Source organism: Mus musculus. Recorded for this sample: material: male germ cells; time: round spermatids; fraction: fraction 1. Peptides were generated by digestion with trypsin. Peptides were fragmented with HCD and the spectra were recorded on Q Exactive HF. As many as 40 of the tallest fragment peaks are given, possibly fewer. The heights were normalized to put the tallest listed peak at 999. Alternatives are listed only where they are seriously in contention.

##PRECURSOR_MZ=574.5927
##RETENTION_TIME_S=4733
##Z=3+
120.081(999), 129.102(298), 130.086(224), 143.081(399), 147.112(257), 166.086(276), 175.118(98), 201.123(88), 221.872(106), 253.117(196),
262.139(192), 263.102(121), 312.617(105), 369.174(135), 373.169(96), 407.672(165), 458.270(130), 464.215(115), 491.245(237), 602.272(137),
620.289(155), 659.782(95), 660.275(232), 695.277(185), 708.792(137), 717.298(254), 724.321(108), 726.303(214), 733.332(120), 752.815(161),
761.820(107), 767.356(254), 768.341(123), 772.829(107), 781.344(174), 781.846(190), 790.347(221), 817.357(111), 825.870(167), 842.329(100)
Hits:
- AANSLEAFIFETQDK plus a calcium ion in place of two protons (+37.947 Da), site not determined | good, 90%
From protein: Hypoxia up-regulated protein 1 (Hyou1, Q9JKR6); Position in protein: 739-753
Marked peaks:
ion	m/z
imm. F	120.081
y1-H2O	129.102
y1-NH3	130.086
b2	143.081
y1	147.112
SL internal	201.123
y2	262.139
y3-NH3	373.169
y4	491.245
y5-H2O	602.272
y5	620.289
b7	695.277
y12-H2O++	724.321
y12++	733.332
y6	767.356
y13-H2O++	781.344
y13-NH3++	781.846
y13++	790.347
y14-NH3++	817.357
y14++	825.870
b8	842.329